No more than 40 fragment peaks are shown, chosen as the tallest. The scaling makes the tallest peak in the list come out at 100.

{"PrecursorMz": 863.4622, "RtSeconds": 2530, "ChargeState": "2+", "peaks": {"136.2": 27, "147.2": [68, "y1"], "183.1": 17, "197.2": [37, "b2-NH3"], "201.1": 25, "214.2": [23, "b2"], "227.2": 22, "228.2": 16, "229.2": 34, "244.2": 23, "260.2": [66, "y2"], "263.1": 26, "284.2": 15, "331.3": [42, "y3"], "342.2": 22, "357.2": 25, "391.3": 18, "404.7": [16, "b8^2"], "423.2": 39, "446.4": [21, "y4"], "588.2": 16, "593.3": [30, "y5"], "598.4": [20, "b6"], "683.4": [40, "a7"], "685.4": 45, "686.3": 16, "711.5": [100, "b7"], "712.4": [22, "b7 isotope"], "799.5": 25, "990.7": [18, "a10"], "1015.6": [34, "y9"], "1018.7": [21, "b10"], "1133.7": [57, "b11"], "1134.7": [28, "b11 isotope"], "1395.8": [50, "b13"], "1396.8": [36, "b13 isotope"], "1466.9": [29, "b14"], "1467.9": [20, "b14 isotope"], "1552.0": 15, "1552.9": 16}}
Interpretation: GRPGETLPPLDFDALK
Conf.: firm, 99%
Mods: none
Molecular formula: C78H124N20O24
Calculated mass: 1724.9097 Da
Precursor error: +0.1 ppm
Share of listed intensity explained: 64%
Bond coverage: 10 of 15
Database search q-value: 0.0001
Species: Apis mellifera
Precursor neutral mass: 1724.910 Da
Order taken from the database: G1-R2, P3-T6, P9-L10

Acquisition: The sample is from Apis mellifera. Digestion enzyme: trypsin. Fragmentation by HCD; spectra measured on Orbitrap Exploris 240. Fragment tolerance: 0.5 m/z.